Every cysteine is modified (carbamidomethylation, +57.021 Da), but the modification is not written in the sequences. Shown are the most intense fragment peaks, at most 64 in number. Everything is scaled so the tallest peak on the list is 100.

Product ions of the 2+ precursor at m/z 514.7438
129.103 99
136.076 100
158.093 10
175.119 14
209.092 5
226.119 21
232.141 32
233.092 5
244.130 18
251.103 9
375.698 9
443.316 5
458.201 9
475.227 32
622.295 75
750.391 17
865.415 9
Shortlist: {"YDKFNEGR": "99%"}
Calculated mass: 1027.4723 Da | Mass error: +0.7 ppm | Matched intensity: 71% | Cleavages seen: 6 of 7 | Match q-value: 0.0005 | Order not shown by the fragments: N5-E6
Fragment assignments: 136.08 imm(Y) | 158.09 y1-NH3 | 175.12 y1 | 232.14 y2 | 244.13 int(DK) | 251.10 a2 | 375.70 y6^2 | 458.20 y4-NH3 | 475.23 y4 | 622.30 y5 | 750.39 y6 | 865.42 y7

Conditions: The peptides come from proteins digested with trypsin. The instrument used was Q Exactive.